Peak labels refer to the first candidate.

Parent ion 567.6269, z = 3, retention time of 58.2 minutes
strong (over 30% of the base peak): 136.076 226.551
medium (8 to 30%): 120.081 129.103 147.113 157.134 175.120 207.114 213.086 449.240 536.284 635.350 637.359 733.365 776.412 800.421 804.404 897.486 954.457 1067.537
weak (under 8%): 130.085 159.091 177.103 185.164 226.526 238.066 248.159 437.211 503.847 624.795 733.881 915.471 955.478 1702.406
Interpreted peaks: 147.113 -> y1 +K, 637.359 -> y5, 800.421 -> y6 +Y, 897.486 -> y7 +P, 449.240 -> y7²⁺, 733.881 -> y12²⁺, 733.365 -> b6, 804.404 -> b7 +A, 129.103 -> y1-H2O, 130.085 -> y1-NH3, 207.114 -> a2, 776.412 -> a7, 120.081 -> F immonium, 136.076 -> Y immonium
Peptide call: AYDRINAPYETFIK
Chance of being right: 90%
Mods: none; Matched intensity: 43%; Backbone bonds with an ion: 6 of 13; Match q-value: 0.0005

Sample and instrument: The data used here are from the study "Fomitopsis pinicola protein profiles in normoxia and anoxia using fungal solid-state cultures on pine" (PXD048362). Species sampled: Fomitopsis pinicola. Digestion protease: trypsin. The measurements were made on Orbitrap Exploris 480.